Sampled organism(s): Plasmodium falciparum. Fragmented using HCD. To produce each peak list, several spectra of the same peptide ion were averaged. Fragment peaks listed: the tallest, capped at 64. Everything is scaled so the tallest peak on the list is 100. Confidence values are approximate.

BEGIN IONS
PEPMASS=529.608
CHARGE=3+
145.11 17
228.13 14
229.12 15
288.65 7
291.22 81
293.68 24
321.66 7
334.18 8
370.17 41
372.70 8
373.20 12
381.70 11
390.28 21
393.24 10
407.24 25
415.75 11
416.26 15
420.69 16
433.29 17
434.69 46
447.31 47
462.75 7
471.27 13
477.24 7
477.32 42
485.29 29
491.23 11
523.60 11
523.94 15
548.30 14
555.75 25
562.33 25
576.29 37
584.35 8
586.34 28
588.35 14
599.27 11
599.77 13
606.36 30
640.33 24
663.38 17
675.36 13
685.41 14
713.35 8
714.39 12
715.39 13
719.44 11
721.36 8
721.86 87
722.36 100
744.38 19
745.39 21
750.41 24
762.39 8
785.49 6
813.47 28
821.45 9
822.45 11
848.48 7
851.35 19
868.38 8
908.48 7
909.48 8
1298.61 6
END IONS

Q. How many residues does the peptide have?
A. A total of 10 residues.

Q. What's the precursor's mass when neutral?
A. The m/z less the proton mass (1.00728), all multiplied by 3, is 1585.802 Da.

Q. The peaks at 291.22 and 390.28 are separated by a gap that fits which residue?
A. Difference 99.06, in line with valine (V) (residue mass 99.07).

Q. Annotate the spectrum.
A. intact tag at 145.11; y_1 at 291.22; b_4 2+ at 370.17; y_2 at 390.28; b_5 2+ at 434.69; y_3 at 477.32; b_6 2+ at 491.23; parent-H2O 3+ at 523.60; parent-H2O 3+ isotope at 523.94; b_7 2+ at 555.75; y_4-H2O at 588.35; b_8 2+ at 599.27; b_8 2+ isotope at 599.77; y_4 at 606.36; y_9 2+ at 640.33; y_5 at 719.44; y_6 at 848.48; b_5-NH3 at 851.35; b_5 at 868.38

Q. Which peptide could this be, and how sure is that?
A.
- [+144.1021]-YC[+57.0215]RDEIESVK[+144.1021] (0.99)

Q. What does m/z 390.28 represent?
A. Ion y_2 is the peak at m/z 390.28: the last 2 residues (VK), charge 1+.

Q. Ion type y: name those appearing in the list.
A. y1, y2, y3, y4, y5, y6 and y9.

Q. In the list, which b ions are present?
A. b4, b5, b6, b7 and b8.